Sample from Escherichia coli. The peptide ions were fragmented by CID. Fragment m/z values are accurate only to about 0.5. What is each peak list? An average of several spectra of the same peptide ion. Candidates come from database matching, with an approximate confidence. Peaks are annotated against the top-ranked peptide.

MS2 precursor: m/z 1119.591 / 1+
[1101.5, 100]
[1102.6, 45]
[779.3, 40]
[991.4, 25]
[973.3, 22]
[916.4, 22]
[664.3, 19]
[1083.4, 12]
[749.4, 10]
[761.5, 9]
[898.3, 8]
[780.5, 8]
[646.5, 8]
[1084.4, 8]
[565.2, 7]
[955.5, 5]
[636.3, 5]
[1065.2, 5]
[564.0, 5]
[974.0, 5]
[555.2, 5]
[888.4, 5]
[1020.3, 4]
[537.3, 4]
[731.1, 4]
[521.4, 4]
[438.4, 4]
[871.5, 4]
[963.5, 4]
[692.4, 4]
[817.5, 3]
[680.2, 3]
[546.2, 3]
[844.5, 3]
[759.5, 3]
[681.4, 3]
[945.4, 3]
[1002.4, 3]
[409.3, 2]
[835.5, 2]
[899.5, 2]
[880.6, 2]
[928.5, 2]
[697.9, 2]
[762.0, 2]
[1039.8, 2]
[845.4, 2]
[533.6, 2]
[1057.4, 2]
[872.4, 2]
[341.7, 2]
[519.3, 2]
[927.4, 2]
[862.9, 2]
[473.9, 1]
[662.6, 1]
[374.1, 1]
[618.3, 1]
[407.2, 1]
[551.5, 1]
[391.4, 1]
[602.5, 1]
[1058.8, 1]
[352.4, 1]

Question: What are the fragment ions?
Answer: 555.2 -> y5, 664.3 -> b7, 749.4 -> y7, 779.3 -> b8, 898.3 -> b9-H2O, 916.4 -> b9, 973.3 -> b10, 1101.5 -> p-H2O

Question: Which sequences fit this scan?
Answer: VGTIGHVDHGK 99%

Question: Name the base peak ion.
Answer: Assignment for m/z 1101.5: p-H2O, i.e. the whole peptide after loss of water.

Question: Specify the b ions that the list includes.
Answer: b7, b8, b9 and b10.

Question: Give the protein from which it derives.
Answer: Elongation factor Tu 2 (tufB, P0CE48), residues 15 to 25; number of other genes with the same peptide: 1.

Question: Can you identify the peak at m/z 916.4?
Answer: That's b9 at m/z 916.4, in other words the first 9 residues (VGTIGHVDH), charge 1+.